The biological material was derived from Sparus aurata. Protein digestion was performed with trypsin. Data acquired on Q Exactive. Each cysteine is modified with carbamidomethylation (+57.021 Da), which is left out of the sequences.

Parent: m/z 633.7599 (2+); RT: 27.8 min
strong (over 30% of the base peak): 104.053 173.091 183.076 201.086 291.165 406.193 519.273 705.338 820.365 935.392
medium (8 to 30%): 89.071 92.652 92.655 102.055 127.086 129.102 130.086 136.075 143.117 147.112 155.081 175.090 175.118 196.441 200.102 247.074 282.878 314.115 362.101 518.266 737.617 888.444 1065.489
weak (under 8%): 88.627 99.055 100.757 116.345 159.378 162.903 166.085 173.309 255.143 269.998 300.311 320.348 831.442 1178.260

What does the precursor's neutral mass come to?
Applying (m/z − 1.00728) × 2 yields 1265.505 Da.

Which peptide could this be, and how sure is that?
EAMDDGEIDGSK
Estimated confidence: 0.99
Could also be: nothing close

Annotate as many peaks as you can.
* 102.055 = a1
* 104.053 = immonium M
* 129.102 = y1-H2O
* 130.086 = y1-NH3
* 147.112 = y1
* 173.091 = a2
* 183.076 = b2-H2O
* 201.086 = b2
* 247.074 = internal MD
* 291.165 = y3
* 314.115 = b3-H2O
* 362.101 = internal MDD
* 406.193 = y4
* 519.273 = y5
* 705.338 = y7
* 820.365 = y8
* 935.392 = y9

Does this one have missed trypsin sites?
No missed sites.

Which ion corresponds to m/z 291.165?
The signal at m/z 291.165 is annotated y3: the last 3 residues (GSK), charge 1+.

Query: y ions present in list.
y1, y3, y4, y5, y7, y8 and y9.